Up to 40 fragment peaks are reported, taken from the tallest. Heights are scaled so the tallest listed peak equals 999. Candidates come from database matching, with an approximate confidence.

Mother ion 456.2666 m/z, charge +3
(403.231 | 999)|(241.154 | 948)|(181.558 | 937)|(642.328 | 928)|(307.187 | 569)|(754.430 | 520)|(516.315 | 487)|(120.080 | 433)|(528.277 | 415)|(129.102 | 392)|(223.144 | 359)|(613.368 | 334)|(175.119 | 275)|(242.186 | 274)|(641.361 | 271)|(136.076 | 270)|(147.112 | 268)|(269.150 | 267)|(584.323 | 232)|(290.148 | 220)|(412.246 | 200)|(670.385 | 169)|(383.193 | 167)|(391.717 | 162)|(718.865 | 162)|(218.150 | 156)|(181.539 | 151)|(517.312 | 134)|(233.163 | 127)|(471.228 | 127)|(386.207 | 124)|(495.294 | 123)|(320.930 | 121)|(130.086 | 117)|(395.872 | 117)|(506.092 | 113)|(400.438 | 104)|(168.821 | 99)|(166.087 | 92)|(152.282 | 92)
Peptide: YLHGILGPIIDR
Probability: 99%
Precursor error: +0.8 ppm | Intensity explained: 36% | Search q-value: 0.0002 | Measured neutral mass: 1365.778 Da
Fragment matches: imm. Y (136.076); y1 (175.119); y2 (290.148); y5^2+ (307.187); y3-NH3 (386.207); y3 (403.231); b4 (471.228); y4 (516.315); b5 (584.323); y5 (613.368); y6 (670.385); b7 (754.430)

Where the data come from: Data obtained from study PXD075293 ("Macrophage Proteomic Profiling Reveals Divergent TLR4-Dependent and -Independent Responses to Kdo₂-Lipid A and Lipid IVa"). The analysed material came from Mus musculus. Peptides were produced with trypsin as the protease. The peptide ions were fragmented by HCD; the mass spectrometer was LTQ Orbitrap Elite.